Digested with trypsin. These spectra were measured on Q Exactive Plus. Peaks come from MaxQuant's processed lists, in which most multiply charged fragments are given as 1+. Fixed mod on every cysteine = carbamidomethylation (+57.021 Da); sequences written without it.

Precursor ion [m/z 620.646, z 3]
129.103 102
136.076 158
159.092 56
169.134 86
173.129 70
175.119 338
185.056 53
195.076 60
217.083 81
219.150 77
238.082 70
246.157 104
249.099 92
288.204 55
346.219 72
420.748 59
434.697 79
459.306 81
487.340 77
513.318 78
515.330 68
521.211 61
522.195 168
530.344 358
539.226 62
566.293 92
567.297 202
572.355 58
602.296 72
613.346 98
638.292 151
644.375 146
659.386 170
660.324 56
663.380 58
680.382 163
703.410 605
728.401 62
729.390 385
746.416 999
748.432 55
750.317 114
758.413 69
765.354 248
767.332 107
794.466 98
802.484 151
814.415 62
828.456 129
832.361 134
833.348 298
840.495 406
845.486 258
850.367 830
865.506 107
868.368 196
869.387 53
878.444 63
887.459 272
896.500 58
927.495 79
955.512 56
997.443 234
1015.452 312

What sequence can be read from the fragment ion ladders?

Given a precursor m/z of 620.646 and a charge of 3+, the neutral mass equals 1858.916 Da.

y series, read from the C-terminus, beginning at water plus a proton (19.018):
y1 175.119: +156.101 = R
y2 346.219: +171.100 = K(+43.01)
y3 459.306: +113.087 = L/I
y4 530.344: +71.038 = A
y5 659.386: +129.042 = E
y6 746.416: +87.030 = S
y7 845.486: +99.070 = V
MH+ minus the last y ion: 1014.44 = an unread stretch

Starting from a proton (1.007), the b series reads from the N-terminus:
b ion 539.226: +538.219 = an unread stretch
b ion 638.292: +99.066 = V
b ion 767.332: +129.040 = E
b ion 868.368: +101.036 = T
b ion 1015.452: +147.084 = F

Putting the steps together: [gap 538.219]VETFVSEALK[+43.0058]R. This is not a full sequence. Leu and Ile weigh the same, so both are written L.

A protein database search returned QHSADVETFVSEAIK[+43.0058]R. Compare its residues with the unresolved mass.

Gap 538.219 -> QHSAD (538.214)
Peptide mass: 1858.917 Da (calculated).

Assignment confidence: 90%
Peak identities: 175.119 [y1], 217.083 [int(SE)], 249.099 [b2-NH3], 346.219 [y2], 434.697 [b8 2+], 459.306 [y3], 513.318 [y4-NH3], 521.211 [b5-H2O], 522.195 [b5-NH3], 530.344 [y4], 539.226 [b5], 638.292 [b6], 659.386 [y5], 728.401 [y6-H2O], 729.390 [y6-NH3], 746.416 [y6], 750.317 [b7-NH3], 767.332 [b7], 828.456 [y7-NH3], 845.486 [y7], 850.367 [b8-H2O], 868.368 [b8], 997.443 [b9-H2O], 1015.452 [b9]